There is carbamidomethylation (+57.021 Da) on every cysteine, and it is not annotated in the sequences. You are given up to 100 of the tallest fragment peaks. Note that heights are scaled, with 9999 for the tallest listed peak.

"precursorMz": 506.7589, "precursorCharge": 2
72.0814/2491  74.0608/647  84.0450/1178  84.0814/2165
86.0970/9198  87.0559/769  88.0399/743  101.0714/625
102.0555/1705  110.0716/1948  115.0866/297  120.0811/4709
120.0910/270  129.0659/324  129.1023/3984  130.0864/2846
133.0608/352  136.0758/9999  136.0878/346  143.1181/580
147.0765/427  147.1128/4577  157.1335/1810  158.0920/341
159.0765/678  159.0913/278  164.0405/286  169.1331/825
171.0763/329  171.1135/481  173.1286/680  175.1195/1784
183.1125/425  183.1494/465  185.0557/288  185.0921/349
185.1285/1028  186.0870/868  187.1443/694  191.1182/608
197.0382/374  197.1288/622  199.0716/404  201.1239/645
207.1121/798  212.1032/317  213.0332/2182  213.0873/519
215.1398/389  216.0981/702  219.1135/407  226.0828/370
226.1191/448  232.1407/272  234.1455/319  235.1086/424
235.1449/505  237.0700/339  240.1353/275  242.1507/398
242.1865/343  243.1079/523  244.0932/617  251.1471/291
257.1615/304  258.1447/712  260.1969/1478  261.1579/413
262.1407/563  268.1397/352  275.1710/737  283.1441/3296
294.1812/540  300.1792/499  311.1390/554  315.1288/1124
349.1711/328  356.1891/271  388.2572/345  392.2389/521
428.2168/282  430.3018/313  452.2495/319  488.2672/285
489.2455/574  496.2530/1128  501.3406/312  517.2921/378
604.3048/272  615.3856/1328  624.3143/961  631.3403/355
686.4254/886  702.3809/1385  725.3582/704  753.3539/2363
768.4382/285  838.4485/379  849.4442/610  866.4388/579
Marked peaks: 84.0450 (imm(E-H2O)) | 84.0814 (imm(K-NH3)) | 86.0970 (imm(L/I)) | 87.0559 (imm(N)) | 101.0714 (imm(Q)) | 102.0555 (imm(E)) | 120.0811 (imm(F)) | 129.1023 (y1-H2O) | 130.0864 (y1-NH3) | 136.0758 (imm(Y)) | 147.1128 (y1) | 257.1615 (y2-H2O) | 258.1447 (y2-NH3) | 275.1710 (y2) | 283.1441 (a2) | 311.1390 (b2) | 315.1288 (int ANE) | 388.2572 (y3) | 428.2168 (int ANEL) | 517.2921 (y4) | 631.3403 (y5) | 702.3809 (y6) | 849.4442 (y7)
Peptide call: YFANELQK (0.99)
Elemental formula: C47H69N11O14
Share of listed intensity explained: 52%
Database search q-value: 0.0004
From protein: Transmembrane protein 188 (nepr-1, A5PEW7)
Position in protein: 58-65
Species: Caenorhabditis elegans

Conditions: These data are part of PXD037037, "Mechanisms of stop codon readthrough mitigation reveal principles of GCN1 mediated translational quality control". Species in the dataset: Caenorhabditis elegans and Homo sapiens. Digestion was done with trypsin. Data were collected with HCD fragmentation on Q Exactive HF.